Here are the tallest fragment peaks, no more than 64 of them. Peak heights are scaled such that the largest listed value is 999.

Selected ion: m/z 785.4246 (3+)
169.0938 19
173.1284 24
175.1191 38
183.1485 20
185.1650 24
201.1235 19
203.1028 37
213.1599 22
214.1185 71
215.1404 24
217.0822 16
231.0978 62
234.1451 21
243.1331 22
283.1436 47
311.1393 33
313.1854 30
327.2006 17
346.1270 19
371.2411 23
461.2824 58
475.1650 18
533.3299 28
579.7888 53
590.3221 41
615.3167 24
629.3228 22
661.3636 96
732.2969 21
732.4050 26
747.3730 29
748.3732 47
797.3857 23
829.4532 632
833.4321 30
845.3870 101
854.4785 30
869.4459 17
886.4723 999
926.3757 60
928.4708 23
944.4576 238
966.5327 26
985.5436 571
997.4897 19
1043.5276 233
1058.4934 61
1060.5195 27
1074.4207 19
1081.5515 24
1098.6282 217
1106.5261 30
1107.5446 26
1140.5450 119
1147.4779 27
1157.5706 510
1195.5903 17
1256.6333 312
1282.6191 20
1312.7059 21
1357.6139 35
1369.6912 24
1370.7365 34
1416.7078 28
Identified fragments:
y1 175.1191
y4 461.2824
y5 590.3221
y6 661.3636
y7 732.4050
y8 829.4532
y9 886.4723
y10 985.5436
y11 1098.6282
b2 231.0978
b3 346.1270
b4 475.1650
b6 732.2969
b7 845.3870
b8 944.4576
b9 1043.5276
b10 1157.5706
b11 1256.6333
y9-NH3 869.4459
b10-NH3 1140.5450
a2 203.1028
int(IV-CO) 185.1650
int(IV) 213.1599
int(VN) 214.1185
int(EI-CO) 215.1404
int(EI) 243.1331
int(VVN) 313.1854
int(NVL) 327.2006
First choice: TEDEKEIVVNVLVGPAAEGTKR
Assignment confidence: 99%
Modifications: none
Monoisotopic mass: 2353.2489 Da
Precursor mass error: +1.3 ppm
Matched intensity: 82%
Bonds covered: 17 of 21
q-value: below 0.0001
Protein match: Uncharacterized protein (SMACR_02123, A0A8S8ZW68)
Observed mass: 2353.252 Da
Stretches of unproven order: T1-E2, K5-E6, G19-K21

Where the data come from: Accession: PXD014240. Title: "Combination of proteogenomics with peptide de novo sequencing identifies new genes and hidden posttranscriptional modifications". The analysed material came from Sordaria macrospora. The digestion used trypsin.